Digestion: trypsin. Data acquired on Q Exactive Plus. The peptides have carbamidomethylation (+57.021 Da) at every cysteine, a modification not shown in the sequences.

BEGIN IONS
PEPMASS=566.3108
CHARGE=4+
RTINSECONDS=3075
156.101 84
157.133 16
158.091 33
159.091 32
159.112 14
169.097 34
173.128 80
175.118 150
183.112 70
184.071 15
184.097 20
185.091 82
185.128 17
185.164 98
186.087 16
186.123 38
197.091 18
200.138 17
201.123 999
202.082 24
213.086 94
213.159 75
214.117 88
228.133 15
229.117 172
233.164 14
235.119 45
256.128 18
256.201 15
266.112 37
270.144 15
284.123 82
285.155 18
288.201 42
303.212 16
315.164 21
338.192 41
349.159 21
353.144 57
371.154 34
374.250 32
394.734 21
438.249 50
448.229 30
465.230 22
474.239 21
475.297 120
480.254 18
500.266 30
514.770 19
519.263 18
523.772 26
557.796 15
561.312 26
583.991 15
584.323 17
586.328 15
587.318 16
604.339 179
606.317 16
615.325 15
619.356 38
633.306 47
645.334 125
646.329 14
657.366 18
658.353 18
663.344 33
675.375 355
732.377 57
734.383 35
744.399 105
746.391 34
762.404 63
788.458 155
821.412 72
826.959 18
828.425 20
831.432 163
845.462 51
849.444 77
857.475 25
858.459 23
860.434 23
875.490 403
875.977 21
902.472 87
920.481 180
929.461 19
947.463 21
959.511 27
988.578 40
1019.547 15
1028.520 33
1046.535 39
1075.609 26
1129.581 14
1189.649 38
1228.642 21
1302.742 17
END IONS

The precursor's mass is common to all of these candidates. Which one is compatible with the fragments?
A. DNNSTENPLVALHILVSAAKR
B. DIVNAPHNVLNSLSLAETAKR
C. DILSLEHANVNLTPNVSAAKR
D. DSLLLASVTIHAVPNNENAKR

Chosen: B (DIVNAPHNVLNSLSLAETAKR). Matched b and y ions by option: 3 for A, 18 for B, 4 for C and 4 for D.

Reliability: 99%
Annotated peaks:
- 201.123: a2
- 875.490: y8
- 675.375: y6
- 604.339: y5
- 229.117: b2
- 788.458: y7
- 175.118: y1
- 475.297: y4
- 185.164: int(IV-CO)
- 214.117: int(VN)
- 213.159: int(IV)
- 438.249: y8++
- 235.119: int(PH)
- 338.192: y6++
- 988.578: y9
- 1189.649: y11
- 186.123: int(VN-CO)
- 169.097: int(AP)
- 158.091: y1-NH3
- 374.250: y3
- 448.229: int(PHNV)
- 959.511: y18-NH3++
- 561.312: int(PHNVL)
- 1075.609: y10
- 857.475: y8-H2O
- 202.082: int(NS)
- 858.459: y8-NH3
- 315.164: int(LNS)
- 394.734: y7++
- 349.159: int(PHN)
- 658.353: y6-NH3
- 657.366: y6-H2O
- 826.959: y15++
- 285.155: int(VNA)
- 1302.742: y12
- 584.323: y16+++ isotope
- 200.138: int(AK)
- 185.128: int(LA)
- 186.087: int(NA)
- 587.318: y5-NH3
- 157.133: int(LA-CO)
- 303.212: y2
- 586.328: y5-H2O
- 228.133: int(LN)
- 184.071: int(NS-H2O)
- 583.991: y16+++